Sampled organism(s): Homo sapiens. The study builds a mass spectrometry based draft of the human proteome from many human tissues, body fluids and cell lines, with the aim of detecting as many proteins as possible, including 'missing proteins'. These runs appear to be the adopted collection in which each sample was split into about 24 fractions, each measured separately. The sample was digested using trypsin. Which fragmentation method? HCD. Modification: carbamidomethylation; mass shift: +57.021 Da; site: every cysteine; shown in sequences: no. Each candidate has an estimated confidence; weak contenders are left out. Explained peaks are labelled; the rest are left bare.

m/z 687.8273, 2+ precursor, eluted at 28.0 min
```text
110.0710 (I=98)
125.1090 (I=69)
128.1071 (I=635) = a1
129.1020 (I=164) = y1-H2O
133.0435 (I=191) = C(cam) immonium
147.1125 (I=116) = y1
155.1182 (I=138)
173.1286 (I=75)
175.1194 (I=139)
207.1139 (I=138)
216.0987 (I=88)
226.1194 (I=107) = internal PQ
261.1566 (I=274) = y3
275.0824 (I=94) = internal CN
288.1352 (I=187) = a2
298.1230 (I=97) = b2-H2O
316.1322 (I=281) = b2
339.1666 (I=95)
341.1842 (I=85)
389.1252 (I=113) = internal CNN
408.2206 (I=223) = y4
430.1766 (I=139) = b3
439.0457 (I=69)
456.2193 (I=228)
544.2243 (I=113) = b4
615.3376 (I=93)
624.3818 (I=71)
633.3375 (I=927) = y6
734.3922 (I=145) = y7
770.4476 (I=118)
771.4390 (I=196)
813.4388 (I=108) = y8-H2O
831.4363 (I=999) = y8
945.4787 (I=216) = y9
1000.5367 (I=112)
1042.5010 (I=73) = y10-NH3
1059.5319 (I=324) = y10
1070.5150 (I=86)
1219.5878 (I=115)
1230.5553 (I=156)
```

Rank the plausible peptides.
(ac)-LCNNPTPQFGGK
Confidence: firm, 99%
Other contenders: none close

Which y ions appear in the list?
y1, y3, y4, y6, y7, y8, y9 and y10.

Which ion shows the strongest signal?
Assignment for m/z 831.4363: y8, i.e. the last 8 residues (PTPQFGGK), charge 1+.